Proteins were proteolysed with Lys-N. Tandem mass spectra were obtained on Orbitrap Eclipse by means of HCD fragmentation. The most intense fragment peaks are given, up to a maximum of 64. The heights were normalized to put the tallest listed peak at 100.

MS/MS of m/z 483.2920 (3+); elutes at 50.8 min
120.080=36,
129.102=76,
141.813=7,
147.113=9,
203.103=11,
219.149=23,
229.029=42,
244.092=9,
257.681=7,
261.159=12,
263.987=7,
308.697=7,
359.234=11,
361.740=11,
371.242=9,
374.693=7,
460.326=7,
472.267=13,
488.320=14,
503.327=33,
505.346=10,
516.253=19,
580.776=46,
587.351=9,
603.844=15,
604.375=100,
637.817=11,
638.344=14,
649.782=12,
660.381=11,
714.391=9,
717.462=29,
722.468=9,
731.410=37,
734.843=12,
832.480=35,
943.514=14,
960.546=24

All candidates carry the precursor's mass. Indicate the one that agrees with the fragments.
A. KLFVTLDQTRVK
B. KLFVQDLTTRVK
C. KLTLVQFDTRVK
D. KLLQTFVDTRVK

Candidate B: KLFVQDLTTRVK.

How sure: 99%
Interpreted peaks: imm. F at 120.080; y1-H2O at 129.102; y1 at 147.113; TT internal at 203.103; QD internal at 244.092; LF internal at 261.159; b5^2 at 308.697; y6^2 at 359.234; b3-H2O at 371.242; a4 at 460.326; y8-NH3^2 at 472.267; b4 at 488.320; y4 at 503.327; y5-NH3 at 587.351; y10^2 at 603.844; y5 at 604.375; y11^2 at 660.381; b6-NH3 at 714.391; y6 at 717.462; b6 at 731.410; y7 at 832.480; y8-NH3 at 943.514; y8 at 960.546